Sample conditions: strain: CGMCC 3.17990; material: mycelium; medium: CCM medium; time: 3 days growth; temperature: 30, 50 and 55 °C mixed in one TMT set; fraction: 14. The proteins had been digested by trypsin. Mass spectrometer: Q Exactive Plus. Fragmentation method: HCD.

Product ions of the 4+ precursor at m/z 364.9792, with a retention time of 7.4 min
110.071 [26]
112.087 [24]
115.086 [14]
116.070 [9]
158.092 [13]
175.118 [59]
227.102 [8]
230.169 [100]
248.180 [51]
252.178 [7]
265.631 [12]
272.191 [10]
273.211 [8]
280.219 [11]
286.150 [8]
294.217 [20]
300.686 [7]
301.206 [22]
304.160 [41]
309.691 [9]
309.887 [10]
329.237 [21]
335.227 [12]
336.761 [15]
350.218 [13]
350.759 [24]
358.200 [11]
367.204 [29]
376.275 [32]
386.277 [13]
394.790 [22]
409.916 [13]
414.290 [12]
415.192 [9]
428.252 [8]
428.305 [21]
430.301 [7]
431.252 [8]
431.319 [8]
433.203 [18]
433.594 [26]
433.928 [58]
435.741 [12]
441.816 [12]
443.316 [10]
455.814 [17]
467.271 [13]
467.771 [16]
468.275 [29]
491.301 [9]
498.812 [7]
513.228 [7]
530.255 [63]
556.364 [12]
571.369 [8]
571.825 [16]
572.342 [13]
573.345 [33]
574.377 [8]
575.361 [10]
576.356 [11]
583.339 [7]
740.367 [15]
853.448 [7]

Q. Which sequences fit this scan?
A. [TMT6plex]-K[TMT6plex]IARPEER (99%)

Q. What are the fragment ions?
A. {"112.087": "imm. R-17", "158.092": "y1-17", "175.118": "y1", "230.169": "tag ion", "265.631": "y4^2", "286.150": "y2-18", "294.217": "b1^2", "304.160": "y2", "309.887": "b4^3", "350.759": "b2^2", "386.277": "b3^2", "415.192": "y3-18", "433.203": "y3", "435.741": "y7^2", "455.814": "b4-17^2", "513.228": "y4-17", "530.255": "y4", "740.367": "y6-17", "853.448": "y7-17"}